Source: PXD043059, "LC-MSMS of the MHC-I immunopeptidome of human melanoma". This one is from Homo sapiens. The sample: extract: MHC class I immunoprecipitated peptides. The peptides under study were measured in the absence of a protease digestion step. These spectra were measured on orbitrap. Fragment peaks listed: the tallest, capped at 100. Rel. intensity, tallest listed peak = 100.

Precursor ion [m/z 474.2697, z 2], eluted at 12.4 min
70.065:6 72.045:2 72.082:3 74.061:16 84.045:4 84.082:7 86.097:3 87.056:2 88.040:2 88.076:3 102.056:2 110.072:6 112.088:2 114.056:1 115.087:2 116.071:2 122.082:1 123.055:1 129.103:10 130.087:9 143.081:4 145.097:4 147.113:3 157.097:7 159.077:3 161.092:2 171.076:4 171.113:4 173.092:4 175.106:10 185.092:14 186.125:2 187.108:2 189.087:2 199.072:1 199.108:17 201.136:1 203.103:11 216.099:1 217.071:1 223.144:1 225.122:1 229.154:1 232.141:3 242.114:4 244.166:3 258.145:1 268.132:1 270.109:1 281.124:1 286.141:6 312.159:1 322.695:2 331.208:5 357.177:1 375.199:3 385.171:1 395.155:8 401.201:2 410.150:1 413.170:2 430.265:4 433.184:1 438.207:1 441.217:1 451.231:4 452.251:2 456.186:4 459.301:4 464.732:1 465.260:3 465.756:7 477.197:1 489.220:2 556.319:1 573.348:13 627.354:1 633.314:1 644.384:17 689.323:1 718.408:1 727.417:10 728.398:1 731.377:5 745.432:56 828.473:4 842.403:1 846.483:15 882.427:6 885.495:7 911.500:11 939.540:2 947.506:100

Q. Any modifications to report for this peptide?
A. No.

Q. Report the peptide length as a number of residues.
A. 9 amino acid residues.

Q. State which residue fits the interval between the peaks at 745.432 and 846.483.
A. Between the peaks lies a gap of 101.051, matching threonine (T), for which the residue mass is 101.048.

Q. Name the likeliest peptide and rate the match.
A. TTTANKVGR (0.99)

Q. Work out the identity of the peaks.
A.
y7: 745.432
y6: 644.384
a1: 74.061
y8: 846.483
b2-H2O: 185.092
y5: 573.348
b2: 203.103
y7-H2O: 727.417
a2: 175.106
parent-NH3++: 465.756
K-NH3 immonium: 84.082
b3-H2O: 286.141
y3: 331.208
y4: 459.301
y8-H2O: 828.473
y2: 232.141
parent-H2O++: 465.260
V immonium: 72.082
y6++: 322.695
N immonium: 87.056
R-NH3 immonium: 112.088
y6-NH3: 627.354
y7-NH3: 728.398
y5-NH3: 556.319
b4-H2O: 357.177

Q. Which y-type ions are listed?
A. y2, y3, y4, y5, y6, y7 and y8.

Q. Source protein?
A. Serine/threonine-protein kinase WNK1 (WNK1, Q9H4A3), residues 1949 to 1957.

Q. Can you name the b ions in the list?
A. b2.